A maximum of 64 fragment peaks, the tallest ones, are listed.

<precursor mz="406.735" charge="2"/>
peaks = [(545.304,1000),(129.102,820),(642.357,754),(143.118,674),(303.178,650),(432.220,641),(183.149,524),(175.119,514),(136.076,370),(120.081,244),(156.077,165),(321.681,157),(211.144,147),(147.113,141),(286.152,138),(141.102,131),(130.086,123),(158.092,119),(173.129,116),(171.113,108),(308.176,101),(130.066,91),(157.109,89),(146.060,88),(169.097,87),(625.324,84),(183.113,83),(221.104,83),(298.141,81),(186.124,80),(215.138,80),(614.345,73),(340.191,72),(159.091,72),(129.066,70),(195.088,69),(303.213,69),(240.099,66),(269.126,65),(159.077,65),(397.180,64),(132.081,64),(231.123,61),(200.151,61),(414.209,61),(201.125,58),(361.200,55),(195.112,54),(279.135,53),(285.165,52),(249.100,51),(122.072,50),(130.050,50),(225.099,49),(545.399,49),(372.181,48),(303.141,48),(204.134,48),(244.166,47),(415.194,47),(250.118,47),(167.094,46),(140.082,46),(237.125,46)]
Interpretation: AVPLEQR
Conf.: firm
Modifications: none; Chemical formula: C35H61N11O11; Monoisotopic mass: 811.4552 Da; Intensity explained: 56%; Backbone bonds with an ion: 5 of 6; Observed mass: 811.455 Da
Assigned peaks: 143.12 -> a2, 157.11 -> y1-H2O, 158.09 -> y1-NH3, 171.11 -> b2, 175.12 -> y1, 183.15 -> internal PL-CO, 211.14 -> internal PL, 285.17 -> y2-H2O, 286.15 -> y2-NH3, 303.18 -> y2, 321.68 -> y5²⁺, 414.21 -> y3-H2O, 415.19 -> y3-NH3, 432.22 -> y3, 545.30 -> y4, 625.32 -> y5-NH3, 642.36 -> y5

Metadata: Conditions of this sample: material: conidial surface peptides (trypsin shaving); medium: potato dextrose agar. The sample was digested using trypsin. Mass spectrometer used: Q Exactive HF.